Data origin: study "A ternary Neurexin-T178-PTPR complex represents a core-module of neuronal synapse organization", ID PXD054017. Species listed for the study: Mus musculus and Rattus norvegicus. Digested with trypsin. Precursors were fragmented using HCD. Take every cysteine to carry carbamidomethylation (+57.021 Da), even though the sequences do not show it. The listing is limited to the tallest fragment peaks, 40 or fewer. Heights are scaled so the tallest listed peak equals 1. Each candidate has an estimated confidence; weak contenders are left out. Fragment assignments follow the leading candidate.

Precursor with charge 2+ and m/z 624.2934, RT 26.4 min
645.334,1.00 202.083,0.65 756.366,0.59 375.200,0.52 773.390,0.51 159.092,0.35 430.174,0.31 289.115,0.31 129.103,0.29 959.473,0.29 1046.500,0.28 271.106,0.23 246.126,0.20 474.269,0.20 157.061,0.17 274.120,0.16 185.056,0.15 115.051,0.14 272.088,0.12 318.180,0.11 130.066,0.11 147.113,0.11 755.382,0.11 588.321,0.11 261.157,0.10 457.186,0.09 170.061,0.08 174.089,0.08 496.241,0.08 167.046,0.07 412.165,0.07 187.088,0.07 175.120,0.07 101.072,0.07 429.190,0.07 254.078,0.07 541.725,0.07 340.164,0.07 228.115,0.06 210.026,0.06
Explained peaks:
y1 +K	147.113
y2 +N	261.157
y3 +G	318.180
y4 +G	375.200
y5 +V	474.269
y7 +GN	645.334
y8 +Q	773.390
y9 +W	959.473
y10 +S	1046.500
b2 +SN	202.083
b3 +S	289.115
y1-H2O	129.103
y8-NH3	756.366
b2-NH3	185.056
b3-H2O	271.106
b3-NH3	272.088
b4-H2O	457.186
a2	174.089
internal GG	115.051
internal SW-CO	246.126
internal SW	274.120
imm Q	101.072
imm W	159.092
Top candidate: SNSWQGNVGGNK
Confidence: secure
Modifications: none
Chemical formula: C51H78N18O19
Calculated monoisotopic mass: 1246.5691 Da
Explained intensity: 80%
Cleavages seen: 9 of 11
Measured neutral mass: 1246.572 Da
Order not shown by the fragments: S1-N2, G6-N7